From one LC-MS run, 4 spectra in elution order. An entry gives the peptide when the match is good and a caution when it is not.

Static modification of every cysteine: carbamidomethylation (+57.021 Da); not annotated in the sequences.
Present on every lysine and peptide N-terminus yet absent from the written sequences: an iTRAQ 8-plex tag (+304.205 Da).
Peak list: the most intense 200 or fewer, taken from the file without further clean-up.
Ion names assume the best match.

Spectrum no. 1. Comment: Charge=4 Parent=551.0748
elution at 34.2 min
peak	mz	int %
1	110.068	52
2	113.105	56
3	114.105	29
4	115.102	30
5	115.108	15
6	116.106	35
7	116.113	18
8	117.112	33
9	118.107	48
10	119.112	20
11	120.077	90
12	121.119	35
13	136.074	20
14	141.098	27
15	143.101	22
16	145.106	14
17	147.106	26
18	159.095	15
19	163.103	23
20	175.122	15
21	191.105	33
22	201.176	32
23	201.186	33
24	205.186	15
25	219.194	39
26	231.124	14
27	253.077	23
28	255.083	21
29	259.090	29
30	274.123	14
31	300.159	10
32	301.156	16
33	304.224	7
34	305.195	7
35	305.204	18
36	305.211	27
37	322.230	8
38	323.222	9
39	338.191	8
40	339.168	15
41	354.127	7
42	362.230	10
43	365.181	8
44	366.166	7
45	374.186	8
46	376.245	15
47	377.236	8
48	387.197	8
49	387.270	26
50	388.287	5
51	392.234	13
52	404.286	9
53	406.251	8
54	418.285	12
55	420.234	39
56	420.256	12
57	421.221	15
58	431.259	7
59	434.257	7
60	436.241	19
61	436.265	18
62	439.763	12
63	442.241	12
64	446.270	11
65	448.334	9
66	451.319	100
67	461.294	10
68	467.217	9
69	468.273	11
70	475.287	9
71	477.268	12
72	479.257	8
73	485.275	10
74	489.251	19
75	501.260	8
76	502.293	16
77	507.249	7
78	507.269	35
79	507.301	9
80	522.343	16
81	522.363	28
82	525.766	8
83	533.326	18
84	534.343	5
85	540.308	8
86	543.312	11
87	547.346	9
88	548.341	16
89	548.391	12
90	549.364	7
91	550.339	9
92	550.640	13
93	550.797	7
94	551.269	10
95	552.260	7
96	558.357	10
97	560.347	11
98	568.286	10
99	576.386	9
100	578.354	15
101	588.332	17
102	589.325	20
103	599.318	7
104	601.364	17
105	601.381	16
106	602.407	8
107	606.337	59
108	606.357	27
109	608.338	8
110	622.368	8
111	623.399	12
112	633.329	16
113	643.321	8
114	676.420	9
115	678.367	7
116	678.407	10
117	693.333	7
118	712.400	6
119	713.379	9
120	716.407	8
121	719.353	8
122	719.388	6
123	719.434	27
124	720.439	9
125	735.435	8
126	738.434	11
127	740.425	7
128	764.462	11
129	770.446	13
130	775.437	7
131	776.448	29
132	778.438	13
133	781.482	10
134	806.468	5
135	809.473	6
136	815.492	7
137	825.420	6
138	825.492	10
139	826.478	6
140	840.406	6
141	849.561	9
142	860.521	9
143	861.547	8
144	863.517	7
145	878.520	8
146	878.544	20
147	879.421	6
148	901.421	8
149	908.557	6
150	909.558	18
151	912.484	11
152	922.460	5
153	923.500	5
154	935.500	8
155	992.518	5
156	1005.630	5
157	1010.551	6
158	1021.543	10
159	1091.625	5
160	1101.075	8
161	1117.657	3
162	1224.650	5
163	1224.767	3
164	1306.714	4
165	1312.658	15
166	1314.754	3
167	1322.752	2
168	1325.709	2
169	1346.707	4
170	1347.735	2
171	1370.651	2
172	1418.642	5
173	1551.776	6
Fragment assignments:
451.319: y1
522.363: y2
623.399: y3
781.482: y5
878.520: y6
439.763: y6²⁺
1091.625: y8
420.234: b1
507.269: b2
606.337: b3
719.434: b4
776.448: b5
923.500: b6
1010.551: b7
860.521: y6-H2O
431.259: y6-NH3²⁺
489.251: b2-H2O
588.332: b3-H2O
992.518: b7-H2O
578.354: a3
305.211: cleaved tag
113.105: reporter ion
114.105: reporter ion
115.102: reporter ion
115.108: reporter ion
116.106: reporter ion
116.113: reporter ion
117.112: reporter ion
118.107: reporter ion
119.112: reporter ion
121.119: reporter ion
720.439: b4 M+1
Proposed sequence: DSVLGFSVNVPGTTAK at M+1
How sure: 90%
Alternatives: DSVLGFSVN(+0.98)VPGTTAK (prob. 5%)
Deamidation and a 13C precursor both add about 1 Da.
PTMs: only the fixed ones
Bond coverage: 13 of 15
Precursor neutral mass: 2200.270 Da (M+1 peak)
Stretches of unproven order: N9-V10, G12-T13

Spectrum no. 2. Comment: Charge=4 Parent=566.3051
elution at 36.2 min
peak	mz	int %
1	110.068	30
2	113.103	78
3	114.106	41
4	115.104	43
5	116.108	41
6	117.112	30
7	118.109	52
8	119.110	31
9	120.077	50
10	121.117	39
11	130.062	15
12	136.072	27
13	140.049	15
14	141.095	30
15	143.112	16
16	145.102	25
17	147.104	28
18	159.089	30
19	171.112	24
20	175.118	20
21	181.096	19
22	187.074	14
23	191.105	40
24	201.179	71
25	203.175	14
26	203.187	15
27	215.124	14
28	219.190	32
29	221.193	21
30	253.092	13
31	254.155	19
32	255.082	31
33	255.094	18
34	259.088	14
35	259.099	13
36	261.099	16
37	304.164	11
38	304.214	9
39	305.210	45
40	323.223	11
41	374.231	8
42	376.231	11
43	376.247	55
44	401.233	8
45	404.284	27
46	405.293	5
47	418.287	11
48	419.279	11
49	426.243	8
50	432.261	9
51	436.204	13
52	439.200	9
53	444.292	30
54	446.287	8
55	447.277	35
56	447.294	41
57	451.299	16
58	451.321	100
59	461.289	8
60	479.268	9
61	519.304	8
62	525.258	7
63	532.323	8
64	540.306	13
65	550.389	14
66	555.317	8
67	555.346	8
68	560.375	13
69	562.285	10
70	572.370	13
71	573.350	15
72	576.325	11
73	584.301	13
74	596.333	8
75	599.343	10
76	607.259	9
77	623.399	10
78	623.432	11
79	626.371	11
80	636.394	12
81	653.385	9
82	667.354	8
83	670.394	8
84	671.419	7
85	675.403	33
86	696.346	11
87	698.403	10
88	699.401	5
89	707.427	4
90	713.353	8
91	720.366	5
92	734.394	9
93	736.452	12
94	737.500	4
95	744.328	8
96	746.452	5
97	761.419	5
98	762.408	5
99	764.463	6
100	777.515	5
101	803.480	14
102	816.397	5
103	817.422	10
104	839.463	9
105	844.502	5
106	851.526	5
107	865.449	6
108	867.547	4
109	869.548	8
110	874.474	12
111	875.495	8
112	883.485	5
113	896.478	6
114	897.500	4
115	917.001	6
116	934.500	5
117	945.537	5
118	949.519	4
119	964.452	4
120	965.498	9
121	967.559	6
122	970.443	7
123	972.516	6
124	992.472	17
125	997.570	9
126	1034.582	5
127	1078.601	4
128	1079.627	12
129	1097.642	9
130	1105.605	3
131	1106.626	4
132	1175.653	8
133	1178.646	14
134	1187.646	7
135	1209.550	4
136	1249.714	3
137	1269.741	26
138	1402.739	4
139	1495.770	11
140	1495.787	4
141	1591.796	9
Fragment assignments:
175.118: y1
444.292: y4
671.419: y6
1269.741: y11
404.284: b1
519.304: b2
576.325: b3
762.408: b4
992.472: b6
555.317: y5-NH3
626.371: y11-H2O²⁺
159.089: immonium W
305.210: cleaved tag
113.103: reporter ion
114.106: reporter ion
115.104: reporter ion
116.108: reporter ion
117.112: reporter ion
118.109: reporter ion
119.110: reporter ion
121.117: reporter ion
Proposed sequence: VDGWDDPRFPTVQGIVR at M+1
How sure: 55%
Alternatives: something else (prob. 45%)
Precursor neutral mass: 2261.191 Da (M+1 peak)

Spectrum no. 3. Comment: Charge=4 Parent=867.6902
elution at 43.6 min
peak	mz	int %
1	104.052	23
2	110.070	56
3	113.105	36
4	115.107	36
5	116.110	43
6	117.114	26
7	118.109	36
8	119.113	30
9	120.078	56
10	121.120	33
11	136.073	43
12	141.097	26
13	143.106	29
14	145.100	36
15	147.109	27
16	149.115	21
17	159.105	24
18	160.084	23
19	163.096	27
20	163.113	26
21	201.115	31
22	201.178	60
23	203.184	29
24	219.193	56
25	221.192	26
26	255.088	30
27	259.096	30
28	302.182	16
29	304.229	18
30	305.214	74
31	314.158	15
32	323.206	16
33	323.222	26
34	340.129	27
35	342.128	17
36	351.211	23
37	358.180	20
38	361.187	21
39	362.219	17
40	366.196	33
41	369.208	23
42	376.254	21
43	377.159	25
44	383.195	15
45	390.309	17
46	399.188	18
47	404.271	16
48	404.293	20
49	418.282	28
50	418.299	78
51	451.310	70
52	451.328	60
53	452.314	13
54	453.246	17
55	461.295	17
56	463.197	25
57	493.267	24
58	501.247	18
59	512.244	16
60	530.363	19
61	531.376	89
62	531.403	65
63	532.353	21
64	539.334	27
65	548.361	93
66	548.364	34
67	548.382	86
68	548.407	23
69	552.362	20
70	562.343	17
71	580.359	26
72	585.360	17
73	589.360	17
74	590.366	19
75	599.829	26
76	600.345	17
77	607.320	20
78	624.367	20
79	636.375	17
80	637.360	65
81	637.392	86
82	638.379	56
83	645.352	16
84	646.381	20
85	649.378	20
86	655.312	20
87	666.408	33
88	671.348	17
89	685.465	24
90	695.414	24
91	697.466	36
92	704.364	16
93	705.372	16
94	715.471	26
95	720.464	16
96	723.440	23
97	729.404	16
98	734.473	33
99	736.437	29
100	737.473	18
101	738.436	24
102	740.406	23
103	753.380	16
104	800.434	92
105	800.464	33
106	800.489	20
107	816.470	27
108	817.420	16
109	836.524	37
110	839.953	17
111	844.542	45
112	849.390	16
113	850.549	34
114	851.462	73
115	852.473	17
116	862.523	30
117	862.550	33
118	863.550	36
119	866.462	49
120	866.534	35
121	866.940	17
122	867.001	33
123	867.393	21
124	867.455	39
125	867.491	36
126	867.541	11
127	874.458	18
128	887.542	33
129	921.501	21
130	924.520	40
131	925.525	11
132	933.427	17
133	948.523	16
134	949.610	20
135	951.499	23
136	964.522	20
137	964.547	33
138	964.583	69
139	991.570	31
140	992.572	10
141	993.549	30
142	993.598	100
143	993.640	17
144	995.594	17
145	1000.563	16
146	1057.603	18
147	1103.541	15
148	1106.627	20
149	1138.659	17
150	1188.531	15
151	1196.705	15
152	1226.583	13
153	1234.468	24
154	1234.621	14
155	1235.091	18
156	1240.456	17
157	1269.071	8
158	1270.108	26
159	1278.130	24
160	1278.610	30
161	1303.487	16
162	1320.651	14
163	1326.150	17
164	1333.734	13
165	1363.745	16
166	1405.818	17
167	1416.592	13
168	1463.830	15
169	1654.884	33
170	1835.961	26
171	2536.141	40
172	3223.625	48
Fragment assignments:
451.310: y1
580.359: y2
637.392: y3
800.434: y4
1000.563: y6
418.299: b1
531.376: b2
715.471: b4
862.523: b5
562.343: y2-H2O
697.466: b4-H2O
991.570: b6-H2O
1269.071: b22-H2O²⁺
104.052: immonium M
110.070: immonium H
136.073: immonium Y
113.105: reporter ion
115.107: reporter ion
116.110: reporter ion
117.114: reporter ion
118.109: reporter ion
119.113: reporter ion
121.120: reporter ion
452.314: y1 M+1
992.572: b6-H2O M+1
Proposed sequence: IIPSFM(+15.99)IQGGDFTHGN(+0.98)GMGGESIYGEK
How sure: 45%
Alternatives: IIPSFM(+15.99)IQGGDFTHGNGMGGESIYGEK at M+1 (prob. 25%); IIPSFMIQGGDFTHGNGM(+15.99)GGESIYGEK at M+1 (prob. 10%); something else (prob. 20%)
Precursor neutral mass: 3466.732 Da

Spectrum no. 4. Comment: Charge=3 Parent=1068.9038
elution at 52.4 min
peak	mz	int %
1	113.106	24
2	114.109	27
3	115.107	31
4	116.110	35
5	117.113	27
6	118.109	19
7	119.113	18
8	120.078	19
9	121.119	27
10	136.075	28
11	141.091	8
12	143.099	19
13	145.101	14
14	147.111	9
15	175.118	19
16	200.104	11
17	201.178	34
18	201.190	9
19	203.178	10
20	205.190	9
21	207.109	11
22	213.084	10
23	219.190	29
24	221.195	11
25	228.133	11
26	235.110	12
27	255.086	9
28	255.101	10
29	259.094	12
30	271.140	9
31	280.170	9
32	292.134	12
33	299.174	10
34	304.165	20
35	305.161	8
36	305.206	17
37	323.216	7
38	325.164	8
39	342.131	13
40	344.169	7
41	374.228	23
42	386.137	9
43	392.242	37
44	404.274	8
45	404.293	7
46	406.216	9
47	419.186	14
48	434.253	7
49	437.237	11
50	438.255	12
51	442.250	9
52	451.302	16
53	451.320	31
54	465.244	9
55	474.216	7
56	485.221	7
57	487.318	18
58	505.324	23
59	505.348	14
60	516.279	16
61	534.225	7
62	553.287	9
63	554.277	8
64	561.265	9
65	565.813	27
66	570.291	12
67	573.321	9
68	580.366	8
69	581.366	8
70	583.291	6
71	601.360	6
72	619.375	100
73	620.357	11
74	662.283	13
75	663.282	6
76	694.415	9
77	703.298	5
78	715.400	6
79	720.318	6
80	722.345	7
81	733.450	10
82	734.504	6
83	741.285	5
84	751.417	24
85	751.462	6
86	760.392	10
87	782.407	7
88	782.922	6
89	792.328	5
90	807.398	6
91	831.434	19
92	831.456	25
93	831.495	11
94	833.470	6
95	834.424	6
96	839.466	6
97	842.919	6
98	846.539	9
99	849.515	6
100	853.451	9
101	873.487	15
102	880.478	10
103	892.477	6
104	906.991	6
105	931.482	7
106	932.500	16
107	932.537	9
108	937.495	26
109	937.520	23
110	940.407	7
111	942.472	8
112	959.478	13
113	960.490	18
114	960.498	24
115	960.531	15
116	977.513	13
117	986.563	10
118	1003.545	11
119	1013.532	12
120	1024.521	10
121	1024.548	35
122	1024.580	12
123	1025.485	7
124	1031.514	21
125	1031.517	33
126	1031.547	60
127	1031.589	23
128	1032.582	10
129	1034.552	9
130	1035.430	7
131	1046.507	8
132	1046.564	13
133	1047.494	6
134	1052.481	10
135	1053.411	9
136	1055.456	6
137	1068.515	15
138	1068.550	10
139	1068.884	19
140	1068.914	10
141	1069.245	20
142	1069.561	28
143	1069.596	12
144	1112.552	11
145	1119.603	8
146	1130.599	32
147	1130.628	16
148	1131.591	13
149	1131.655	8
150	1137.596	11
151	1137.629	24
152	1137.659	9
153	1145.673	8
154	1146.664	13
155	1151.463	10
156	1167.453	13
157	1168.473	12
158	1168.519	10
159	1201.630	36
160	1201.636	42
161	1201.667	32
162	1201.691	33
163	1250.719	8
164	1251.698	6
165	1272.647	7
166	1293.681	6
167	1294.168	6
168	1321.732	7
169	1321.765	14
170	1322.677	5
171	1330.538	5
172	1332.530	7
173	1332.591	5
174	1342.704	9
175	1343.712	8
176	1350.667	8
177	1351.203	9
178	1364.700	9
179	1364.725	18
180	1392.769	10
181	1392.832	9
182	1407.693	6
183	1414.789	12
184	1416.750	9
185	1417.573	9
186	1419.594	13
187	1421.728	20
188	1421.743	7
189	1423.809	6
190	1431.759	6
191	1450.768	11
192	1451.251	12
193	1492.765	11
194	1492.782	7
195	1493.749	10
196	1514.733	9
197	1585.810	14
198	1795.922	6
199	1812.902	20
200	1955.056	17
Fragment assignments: none
Proposed sequence: unassigned
Precursor neutral mass: 3203.690 Da

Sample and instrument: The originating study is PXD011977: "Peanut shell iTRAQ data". Organism(s): Arachis hypogaea. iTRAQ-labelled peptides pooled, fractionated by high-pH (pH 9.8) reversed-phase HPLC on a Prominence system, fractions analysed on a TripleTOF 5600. The sample: run type: fraction series; material: shell; extract: high-pH reversed-phase peptide fraction; itraq channels: mixed treatment conditions. Protein digestion was performed with trypsin. MS instrument: TripleTOF 5600.